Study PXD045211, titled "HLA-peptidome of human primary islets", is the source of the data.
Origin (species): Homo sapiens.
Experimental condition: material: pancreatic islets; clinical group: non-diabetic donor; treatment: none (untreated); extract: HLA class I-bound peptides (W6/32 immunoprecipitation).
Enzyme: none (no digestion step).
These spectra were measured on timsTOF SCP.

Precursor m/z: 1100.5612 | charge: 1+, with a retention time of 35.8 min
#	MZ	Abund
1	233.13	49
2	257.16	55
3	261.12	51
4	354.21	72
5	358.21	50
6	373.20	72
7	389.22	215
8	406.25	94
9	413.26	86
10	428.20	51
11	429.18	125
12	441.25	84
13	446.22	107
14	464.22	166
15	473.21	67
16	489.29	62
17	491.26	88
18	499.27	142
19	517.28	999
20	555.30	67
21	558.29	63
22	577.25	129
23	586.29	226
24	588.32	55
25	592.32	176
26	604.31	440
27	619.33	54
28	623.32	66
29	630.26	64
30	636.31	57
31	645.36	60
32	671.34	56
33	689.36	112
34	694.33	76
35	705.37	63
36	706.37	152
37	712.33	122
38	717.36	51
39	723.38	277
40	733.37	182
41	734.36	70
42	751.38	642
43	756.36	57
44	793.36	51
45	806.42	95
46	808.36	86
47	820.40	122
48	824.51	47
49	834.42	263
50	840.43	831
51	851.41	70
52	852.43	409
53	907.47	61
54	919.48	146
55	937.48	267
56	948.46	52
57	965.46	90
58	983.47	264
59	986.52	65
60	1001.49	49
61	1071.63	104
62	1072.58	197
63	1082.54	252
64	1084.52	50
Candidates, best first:
  YPKQSFTMV, 0.99
Calculated mass: 1099.5372 Da
Mass error: +15.2 ppm
Intensity explained: 68%
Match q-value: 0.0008
From protein: LIM and SH3 domain protein 1 (LASP1, Q14847)
Neutral mass: 1099.554 Da
Fragment assignments:
mz,ion
233.13,a2
257.16,int KQ
261.12,b2
354.21,int PKQ
389.22,b3
441.25,int PKQS
464.22,int QSFT
489.29,a4
491.26,int KQSF
499.27,b4-H2O
517.28,b4
588.32,int PKQSF
604.31,b5
689.36,int PKQSFT
694.33,y6-H2O
712.33,y6
723.38,a6
733.37,b6-H2O
734.36,b6-NH3
751.38,b6
834.42,b7-H2O
840.43,y7
852.43,b7
919.48,y8-H2O
937.48,y8
965.46,b8-H2O
983.47,b8
1082.54,prec-H2O